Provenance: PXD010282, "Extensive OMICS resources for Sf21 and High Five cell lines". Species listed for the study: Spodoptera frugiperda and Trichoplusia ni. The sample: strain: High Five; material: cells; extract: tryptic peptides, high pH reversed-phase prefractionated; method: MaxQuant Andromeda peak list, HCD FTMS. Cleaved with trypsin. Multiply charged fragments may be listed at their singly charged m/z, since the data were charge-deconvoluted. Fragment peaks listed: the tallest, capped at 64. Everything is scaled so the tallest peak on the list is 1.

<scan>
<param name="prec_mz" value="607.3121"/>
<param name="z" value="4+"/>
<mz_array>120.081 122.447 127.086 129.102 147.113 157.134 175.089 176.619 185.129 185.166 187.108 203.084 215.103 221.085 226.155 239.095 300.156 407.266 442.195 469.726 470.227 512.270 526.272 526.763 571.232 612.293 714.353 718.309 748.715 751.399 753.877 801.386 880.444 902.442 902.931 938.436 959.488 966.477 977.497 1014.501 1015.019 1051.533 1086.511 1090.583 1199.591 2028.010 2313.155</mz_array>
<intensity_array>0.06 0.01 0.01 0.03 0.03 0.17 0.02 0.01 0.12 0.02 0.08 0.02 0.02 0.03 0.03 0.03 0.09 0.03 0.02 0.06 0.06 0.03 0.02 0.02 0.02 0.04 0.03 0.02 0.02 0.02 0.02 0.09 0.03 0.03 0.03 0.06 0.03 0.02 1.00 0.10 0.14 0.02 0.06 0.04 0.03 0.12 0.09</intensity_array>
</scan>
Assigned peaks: {"147.113": "y1", "407.266": "y3", "751.399": "y6", "880.444": "y7", "977.497": "y8", "1090.583": "y9", "2028.010": "y17", "1014.501": "y17++", "2313.155": "y20", "185.129": "b2", "300.156": "b3", "1199.591": "b11", "129.102": "y1-H2O", "959.488": "y8-H2O", "157.134": "a2", "187.108": "int DV-CO", "215.103": "int DV", "226.155": "int PK", "442.195": "int PETN", "470.227": "int PKED", "714.353": "int PKEDMI", "718.309": "int PETNEF", "120.081": "immonium F"}
Best candidate: LADVPKEDMISHLPETNEFIK, probability 99%
PTMs: none | Error: -0.3 ppm | Bonds covered: 11 of 20 | Protein's organism: Trichoplusia ni | Precursor neutral mass: 2425.219 Da